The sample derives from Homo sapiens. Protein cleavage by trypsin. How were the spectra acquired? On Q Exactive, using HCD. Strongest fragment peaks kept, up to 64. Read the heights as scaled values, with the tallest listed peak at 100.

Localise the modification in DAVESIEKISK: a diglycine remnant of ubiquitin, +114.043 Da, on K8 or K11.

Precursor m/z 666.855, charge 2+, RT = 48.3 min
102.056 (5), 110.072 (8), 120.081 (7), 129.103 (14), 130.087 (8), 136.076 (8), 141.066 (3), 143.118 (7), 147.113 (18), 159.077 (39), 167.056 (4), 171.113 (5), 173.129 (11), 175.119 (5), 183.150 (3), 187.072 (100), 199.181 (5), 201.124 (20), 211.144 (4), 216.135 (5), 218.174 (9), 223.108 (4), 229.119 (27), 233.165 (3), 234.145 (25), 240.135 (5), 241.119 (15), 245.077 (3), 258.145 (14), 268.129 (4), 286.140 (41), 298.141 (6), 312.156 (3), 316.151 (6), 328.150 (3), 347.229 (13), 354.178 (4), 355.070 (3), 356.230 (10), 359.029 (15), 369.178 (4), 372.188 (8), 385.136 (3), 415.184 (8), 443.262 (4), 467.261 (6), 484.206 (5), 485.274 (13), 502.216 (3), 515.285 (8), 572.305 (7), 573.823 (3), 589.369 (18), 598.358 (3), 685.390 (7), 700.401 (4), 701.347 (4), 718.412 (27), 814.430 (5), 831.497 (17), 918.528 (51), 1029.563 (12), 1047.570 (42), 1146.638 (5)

K8 is the site: DAVESIEK(+114.04)ISK. K8, not K11, is consistent with y1 at 147.113, y2 at 234.145 and y3 at 347.229.

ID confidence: firm, 99%
Explained peaks: 147.11: y1 +K; 234.15: y2 +S; 347.23: y3 +I; 589.37: y4 +K(+114.04); 718.41: y5 +E; 831.50: y6 +I; 918.53: y7 +S; 1047.57: y8 +E; 1146.64: y9 +V; 573.82: y9^2; 187.07: b2 +DA; 286.14: b3 +V; 415.18: b4 +E; 502.22: b5 +S; 129.10: y1-18; 130.09: y1-17; 216.14: y2-18; 700.40: y5-18; 1029.56: y8-18; 515.29: y8-18^2; 268.13: b3-18; 484.21: b5-18; 159.08: a2; 258.15: a3; 143.12: int AV-28; 171.11: int AV; 173.13: int SI-28; 201.12: int SI; 229.12: int VE; 298.14: int VES-18; 316.15: int VES; 354.18: int EK(+114.04)-18; 356.23: int K(+114.04)I; 372.19: int EK(+114.04); 443.26: int K(+114.04)IS; 467.26: int IEK(+114.04)-18; 485.27: int IEK(+114.04); 572.31: int SIEK(+114.04); 598.36: int IEK(+114.04)I; 102.06: immonium E